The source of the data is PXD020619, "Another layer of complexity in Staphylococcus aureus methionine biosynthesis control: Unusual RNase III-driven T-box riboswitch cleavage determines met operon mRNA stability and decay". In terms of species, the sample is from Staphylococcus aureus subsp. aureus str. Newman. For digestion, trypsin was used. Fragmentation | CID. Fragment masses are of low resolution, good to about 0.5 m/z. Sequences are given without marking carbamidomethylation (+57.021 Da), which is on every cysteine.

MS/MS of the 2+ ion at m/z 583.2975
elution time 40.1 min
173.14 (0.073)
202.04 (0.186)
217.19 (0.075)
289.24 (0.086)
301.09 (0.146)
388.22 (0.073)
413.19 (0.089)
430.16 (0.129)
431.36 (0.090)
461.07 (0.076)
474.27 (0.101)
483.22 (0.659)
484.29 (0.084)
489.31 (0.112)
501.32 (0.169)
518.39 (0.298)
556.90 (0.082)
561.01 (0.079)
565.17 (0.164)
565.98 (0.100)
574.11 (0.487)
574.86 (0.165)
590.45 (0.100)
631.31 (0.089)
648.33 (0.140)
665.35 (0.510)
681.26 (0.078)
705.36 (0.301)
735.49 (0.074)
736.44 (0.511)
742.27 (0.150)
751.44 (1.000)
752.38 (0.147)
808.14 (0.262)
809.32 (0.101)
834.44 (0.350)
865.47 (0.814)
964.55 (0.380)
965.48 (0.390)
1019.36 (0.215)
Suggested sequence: SNVEAFSNAVK
Confidence: firm, 99%
Mods: none | Chemical formula: C50H80N14O18 | Calculated mass: 1164.5775 Da | Mass error: +2.5 ppm | Explained intensity: 54% | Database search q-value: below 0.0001
Fragment ions: y5 at 518.39, y6 at 665.35, y7 at 736.44, y8 at 865.47, y9 at 964.55, b2 at 202.04, b3 at 301.09, b4 at 430.16, b5 at 501.32, b6 at 648.33, b7 at 735.49, b10 at 1019.36, b6-NH3 at 631.31, b4-NH3 or y4-H2O at 413.19, b5-H2O or y9++ at 483.22, prec-H2O++ at 574.11